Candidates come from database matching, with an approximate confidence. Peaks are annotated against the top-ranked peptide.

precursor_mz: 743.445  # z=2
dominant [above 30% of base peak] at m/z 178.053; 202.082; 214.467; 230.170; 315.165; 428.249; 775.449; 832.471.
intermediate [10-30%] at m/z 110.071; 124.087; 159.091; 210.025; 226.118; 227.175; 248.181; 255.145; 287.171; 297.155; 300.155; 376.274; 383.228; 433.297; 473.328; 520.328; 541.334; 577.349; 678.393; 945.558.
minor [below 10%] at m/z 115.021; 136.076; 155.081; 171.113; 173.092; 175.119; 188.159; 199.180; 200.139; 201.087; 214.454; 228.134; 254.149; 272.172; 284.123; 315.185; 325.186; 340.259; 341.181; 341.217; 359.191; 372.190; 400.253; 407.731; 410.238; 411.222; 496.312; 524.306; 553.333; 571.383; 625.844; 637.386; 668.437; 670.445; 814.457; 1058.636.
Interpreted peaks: 376.274: y1, 433.297: y2, 520.328: y3, 577.349: y4, 678.393: y5, 775.449: y6, 832.471: y7, 945.558: y8, 1058.636: y9, 202.082: b2, 315.165: b3, 428.249: b4, 541.334: b5, 814.457: y7-H2O, 407.731: y7-H2O^2+, 297.155: b3-H2O, 410.238: b4-H2O, 411.222: b4-NH3, 524.306: b5-NH3, 637.386: b6-NH3, 287.171: a3, 400.253: a4, 155.081: int. GP, 171.113: int. IG, 199.180: int. IL-CO, 200.139: int. NI-CO, 227.175: int. IL, 228.134: int. NI, 340.259: int. ILL, 341.217: int. NIL, 230.170: cleaved tag
Candidate: SNILLIGPTGSGK(+229.16)
Certainty: 0.98
Mods: a TMT 6/10/11-plex tag on K13
Molecular formula: C63[13C]4H117N16[15N]O20
Share of listed intensity explained: 67%
Precursor neutral mass: 1484.875 Da

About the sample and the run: The proteins underwent trypsin digestion.